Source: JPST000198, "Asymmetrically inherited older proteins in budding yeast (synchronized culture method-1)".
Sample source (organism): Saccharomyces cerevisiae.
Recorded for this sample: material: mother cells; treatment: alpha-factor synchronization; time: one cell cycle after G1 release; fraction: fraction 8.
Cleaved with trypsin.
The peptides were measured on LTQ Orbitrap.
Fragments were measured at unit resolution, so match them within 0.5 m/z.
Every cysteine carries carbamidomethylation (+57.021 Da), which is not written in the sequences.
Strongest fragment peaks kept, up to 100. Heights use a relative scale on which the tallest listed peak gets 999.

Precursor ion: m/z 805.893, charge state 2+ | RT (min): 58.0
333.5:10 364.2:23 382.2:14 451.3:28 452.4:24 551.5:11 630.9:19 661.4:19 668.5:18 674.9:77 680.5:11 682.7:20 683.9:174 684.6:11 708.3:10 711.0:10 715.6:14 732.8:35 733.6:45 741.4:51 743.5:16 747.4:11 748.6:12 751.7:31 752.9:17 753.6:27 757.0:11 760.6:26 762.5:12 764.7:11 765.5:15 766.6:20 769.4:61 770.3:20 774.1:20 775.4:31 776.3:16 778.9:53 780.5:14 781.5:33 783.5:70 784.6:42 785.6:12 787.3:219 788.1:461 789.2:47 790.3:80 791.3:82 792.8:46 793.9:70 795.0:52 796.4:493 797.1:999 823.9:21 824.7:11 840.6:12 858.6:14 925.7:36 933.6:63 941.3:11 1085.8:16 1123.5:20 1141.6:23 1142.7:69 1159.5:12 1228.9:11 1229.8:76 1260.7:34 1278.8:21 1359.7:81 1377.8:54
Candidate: EDHSGCTATSILVSK[Label:13C(6)] [0.99]
Modified residues: a heavy SILAC label on K15
Chemical formula: C59[13C]6H109N19O26S
Backbone bonds with an ion: 7 of 14
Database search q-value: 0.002
From protein: Protein phosphatase 2C homolog 2 (PTC2, P39966)
Residues: 115-129
Organism: Saccharomyces cerevisiae
Order not shown by the fragments: G5-C6, T9-K15
Annotation: 364.2: b(3)-18, 451.3: b(4)-18, 683.9: y(13)^2+, 741.4: y(14)^2+, 753.6: y(7), 769.4: b(7)-18, 770.3: b(7)-18 13C, 787.3: b(7), 797.1: precursor-18^2+, 925.7: y(9), 1141.6: b(11)-18, 1142.7: y(11), 1229.8: y(12)